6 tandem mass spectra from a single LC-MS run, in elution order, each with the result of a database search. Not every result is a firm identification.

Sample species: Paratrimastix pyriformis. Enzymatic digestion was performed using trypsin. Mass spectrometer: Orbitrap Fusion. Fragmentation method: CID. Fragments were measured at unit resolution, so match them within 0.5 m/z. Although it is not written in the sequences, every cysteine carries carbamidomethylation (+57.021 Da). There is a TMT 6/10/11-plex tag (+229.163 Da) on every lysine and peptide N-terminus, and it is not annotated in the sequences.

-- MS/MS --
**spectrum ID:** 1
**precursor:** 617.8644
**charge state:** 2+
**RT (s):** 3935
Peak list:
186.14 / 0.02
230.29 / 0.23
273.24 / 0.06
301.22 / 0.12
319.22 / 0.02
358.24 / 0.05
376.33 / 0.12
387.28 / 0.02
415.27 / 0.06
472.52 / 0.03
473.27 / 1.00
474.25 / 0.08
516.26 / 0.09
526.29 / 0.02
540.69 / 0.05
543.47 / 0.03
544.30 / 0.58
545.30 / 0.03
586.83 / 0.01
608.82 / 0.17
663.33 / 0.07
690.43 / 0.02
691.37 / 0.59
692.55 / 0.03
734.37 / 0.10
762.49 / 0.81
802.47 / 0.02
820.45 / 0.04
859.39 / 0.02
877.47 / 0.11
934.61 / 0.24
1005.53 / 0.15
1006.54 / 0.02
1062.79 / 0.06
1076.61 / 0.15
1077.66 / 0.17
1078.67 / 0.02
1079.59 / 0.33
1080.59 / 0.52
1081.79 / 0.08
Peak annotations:
  376.33 y1 +K
  473.27 y2 +P
  820.45 y5 +EFA
  877.47 y6 +G
  934.61 y7 +G
  301.22 b1 +A
  415.27 b3 +GG
  762.49 b6 +EFA
  802.47 y5-H2O
  273.24 a1
  387.28 a3
  516.26 a4
  663.33 a5
  734.37 a6
  544.30 b4 or y3
  691.37 y4 or b5
  608.82 parent-H2O++
  474.25 y2 isotope
Possible peptides:
1) AGGEFAPK (99%)
Modified residues: only the fixed ones
Explained intensity: 68%
Backbone bonds with an ion: 5 of 7
Protein match: 40S ribosomal protein S10 (PAPYR_6032, A0ABQ8UG20)

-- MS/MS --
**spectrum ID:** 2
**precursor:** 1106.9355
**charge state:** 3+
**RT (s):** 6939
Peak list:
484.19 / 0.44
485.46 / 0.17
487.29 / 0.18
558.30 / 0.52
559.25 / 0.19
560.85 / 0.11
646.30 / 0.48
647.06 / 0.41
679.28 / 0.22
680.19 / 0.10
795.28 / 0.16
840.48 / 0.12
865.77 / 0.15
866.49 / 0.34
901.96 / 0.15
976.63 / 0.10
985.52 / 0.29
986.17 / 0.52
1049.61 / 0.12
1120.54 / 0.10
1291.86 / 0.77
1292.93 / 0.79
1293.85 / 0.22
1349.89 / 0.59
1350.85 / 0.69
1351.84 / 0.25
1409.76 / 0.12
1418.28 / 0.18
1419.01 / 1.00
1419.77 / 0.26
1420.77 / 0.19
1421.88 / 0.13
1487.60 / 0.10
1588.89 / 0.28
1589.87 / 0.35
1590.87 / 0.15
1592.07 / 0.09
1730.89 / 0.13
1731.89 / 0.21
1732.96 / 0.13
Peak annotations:
  484.19 y4
  840.48 y7 +EQV
  1291.86 y12
  646.30 y12++
  1420.77 y13 +E
  1730.89 y17
  865.77 y17++
  901.96 y18++ +A
  985.52 y20++ +PA
  487.29 b3 +ASV
  558.30 b4 +A
  1120.54 b10
  560.85 b10++
  1349.89 b12 +TQ
  1588.89 b15 +PAA
  1418.28 b28++
  976.63 y20-H2O++
  1049.61 b9 or y21++
  559.25 b4 isotope
  1421.88 y13 isotope
Possible peptides:
1) ASVAPPPEAATQPAAPAAAEPPASVEQVPVIR (90%)
Modified residues: only the fixed ones
Explained intensity: 45%
Backbone bonds with an ion: 10 of 31
Protein match: Bromodomain adjacent to zinc finger domain protein 1A (PAPYR_677, A0ABQ8UU62)

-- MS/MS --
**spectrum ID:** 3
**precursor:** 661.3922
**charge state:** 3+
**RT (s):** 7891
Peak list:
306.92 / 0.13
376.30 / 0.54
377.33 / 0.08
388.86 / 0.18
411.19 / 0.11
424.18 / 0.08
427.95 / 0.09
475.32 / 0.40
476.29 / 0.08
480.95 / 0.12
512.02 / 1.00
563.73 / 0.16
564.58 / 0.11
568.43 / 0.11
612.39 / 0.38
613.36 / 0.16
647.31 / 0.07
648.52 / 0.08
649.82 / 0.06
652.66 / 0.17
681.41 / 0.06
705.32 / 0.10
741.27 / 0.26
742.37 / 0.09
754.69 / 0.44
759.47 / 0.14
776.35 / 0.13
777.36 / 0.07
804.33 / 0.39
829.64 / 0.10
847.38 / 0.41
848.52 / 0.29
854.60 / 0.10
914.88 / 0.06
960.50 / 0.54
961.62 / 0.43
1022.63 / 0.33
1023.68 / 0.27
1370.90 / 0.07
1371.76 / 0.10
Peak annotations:
  376.30 y1 +K
  475.32 y2 +V
  612.39 y3 +H
  306.92 y3++
  741.27 y4 +E
  854.60 y5 +L
  427.95 y5++
  1022.63 y7 +PA
  512.02 y7++
  568.43 y8++ +L
  705.32 b4
  776.35 b5 +A
  388.86 b5++
  847.38 b6 +A
  424.18 b6++
  960.50 b7 +L
  480.95 b7++
  1370.90 b11
  754.69 b12++ +H
  804.33 b13++ +V
  377.33 y1 isotope
  476.29 y2 isotope
  613.36 y3 isotope
  742.37 y4 isotope
  777.36 b5 isotope
  1023.68 y7 isotope
Possible peptides:
1) AAFWAALPALEHVK (99%)
Modified residues: only the fixed ones
Explained intensity: 77%
Backbone bonds with an ion: 9 of 13
Protein match: Uncharacterized protein (PAPYR_6410, A0ABQ8UFI7)

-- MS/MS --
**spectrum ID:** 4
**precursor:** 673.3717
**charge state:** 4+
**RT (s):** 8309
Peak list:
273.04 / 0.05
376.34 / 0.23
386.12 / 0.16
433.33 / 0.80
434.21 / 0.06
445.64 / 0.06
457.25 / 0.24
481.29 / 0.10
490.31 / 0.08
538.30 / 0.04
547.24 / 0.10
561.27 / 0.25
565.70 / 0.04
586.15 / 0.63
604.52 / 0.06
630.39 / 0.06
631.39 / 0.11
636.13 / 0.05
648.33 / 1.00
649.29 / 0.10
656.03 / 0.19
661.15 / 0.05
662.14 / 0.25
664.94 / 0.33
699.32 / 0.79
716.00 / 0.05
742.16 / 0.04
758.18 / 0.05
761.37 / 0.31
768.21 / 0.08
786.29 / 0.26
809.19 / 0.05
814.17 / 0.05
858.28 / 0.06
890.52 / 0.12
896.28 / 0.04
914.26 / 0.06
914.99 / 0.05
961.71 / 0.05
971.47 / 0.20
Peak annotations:
  376.34 y1 +K
  433.33 y2 +G
  490.31 y3 +G
  547.24 y4 +G
  809.19 y15++
  914.99 b17++
  971.47 b18++ +L
Possible peptides:
1) MTIVTNAGGPGVLTTDALAMGGGK (60%)

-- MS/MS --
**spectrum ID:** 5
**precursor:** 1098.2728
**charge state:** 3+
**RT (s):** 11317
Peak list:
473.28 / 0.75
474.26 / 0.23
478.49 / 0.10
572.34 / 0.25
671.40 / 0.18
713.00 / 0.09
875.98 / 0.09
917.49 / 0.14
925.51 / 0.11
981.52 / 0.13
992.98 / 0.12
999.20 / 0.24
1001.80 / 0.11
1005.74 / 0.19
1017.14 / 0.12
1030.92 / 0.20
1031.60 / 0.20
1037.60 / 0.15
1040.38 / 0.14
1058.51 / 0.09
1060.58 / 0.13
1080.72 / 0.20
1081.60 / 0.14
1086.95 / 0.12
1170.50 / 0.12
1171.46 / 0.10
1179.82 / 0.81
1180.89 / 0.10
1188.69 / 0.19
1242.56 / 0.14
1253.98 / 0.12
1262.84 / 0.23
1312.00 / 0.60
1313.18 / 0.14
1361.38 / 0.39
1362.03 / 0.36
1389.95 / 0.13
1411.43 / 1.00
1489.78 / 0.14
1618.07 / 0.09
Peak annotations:
  473.28 y2 +PK
  572.34 y3 +V
  671.40 y4 +V
  1060.58 b8
  1030.92 b17++
  1188.69 b20++ +TTL
  1312.00 b22++ +FV
  1361.38 b23++ +V
  1179.82 b20-H2O++
  917.49 y6 or b15++
  474.26 y2 isotope
Possible peptides:
1) SLADMVTLDDVVESENLTTLFVVVPK (90%)
Modified residues: only the fixed ones
Explained intensity: 44%
Backbone bonds with an ion: 6 of 25
Protein match: V-type proton ATPase subunit C (PAPYR_2569, A0ABQ8USQ3)

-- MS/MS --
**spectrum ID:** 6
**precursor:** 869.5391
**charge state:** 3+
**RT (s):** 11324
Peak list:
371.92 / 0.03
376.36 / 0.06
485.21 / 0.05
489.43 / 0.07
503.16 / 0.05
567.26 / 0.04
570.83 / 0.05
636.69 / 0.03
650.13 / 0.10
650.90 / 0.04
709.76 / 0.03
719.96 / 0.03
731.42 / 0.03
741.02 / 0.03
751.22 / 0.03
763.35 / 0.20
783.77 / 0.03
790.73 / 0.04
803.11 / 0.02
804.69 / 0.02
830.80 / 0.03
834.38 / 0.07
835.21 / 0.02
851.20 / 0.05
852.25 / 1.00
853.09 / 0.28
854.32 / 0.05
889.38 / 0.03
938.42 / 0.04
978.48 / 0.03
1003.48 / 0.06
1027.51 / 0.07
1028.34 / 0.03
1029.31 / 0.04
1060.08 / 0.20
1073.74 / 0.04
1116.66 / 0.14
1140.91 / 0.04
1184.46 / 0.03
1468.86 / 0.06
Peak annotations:
  376.36 y1 +K
  489.43 y2 +L
  731.42 y4 +EL
  790.73 y12++
  1027.51 b7
  1060.08 b17++
  1116.66 b18++ +L
  1028.34 b7 isotope
Possible peptides:
1) LINNETIPVIMPLVVELLK (90%)
Modified residues: only the fixed ones
Explained intensity: 19%
Backbone bonds with an ion: 4 of 18
Protein match: AP-4 complex subunit epsilon (PAPYR_6593, A0ABQ8ULY5)